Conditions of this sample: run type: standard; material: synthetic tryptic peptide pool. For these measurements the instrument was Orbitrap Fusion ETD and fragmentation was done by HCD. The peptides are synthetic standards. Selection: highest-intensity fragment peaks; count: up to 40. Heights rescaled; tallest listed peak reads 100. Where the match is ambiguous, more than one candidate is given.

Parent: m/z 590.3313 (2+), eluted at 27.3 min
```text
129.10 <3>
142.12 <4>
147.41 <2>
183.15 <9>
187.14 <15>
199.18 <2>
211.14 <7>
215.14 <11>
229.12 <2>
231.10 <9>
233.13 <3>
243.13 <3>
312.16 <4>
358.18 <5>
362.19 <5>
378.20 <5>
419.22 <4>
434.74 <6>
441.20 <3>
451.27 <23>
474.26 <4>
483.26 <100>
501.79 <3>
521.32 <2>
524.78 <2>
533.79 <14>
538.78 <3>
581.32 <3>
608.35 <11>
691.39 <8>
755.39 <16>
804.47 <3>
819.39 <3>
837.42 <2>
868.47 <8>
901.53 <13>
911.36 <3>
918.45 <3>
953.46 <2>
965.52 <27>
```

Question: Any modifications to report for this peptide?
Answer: Yes, list oxidation on M5.

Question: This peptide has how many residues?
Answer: A total of 10 residues.

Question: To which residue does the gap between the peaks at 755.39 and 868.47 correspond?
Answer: The gap amounts to 113.08; the matching residue is leucine or isoleucine (L/I) at residue mass 113.08.

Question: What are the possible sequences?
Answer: ITPLM[Oxidation]SAFRK (very high, 99%)

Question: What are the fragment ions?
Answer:
mz,ion
483.26,y8++
965.52,y8
451.27,y8-CH4SO++
755.39,y6
187.14,a2
533.79,y9++
901.53,y8-CH4SO
215.14,b2
608.35,y5
183.15,int PL-CO
868.47,y7
691.39,y6-CH4SO
211.14,int PL
434.74,y7++
358.18,int PLM[Oxidation]
378.20,y6++
474.26,y8-H2O++
501.79,y9-CH4SO++
581.32,precursor-H2O++
804.47,y7-CH4SO
129.10,y1-H2O
521.32,y4
524.78,y9-H2O++

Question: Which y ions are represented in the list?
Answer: y4, y5, y6, y7, y8 and y9.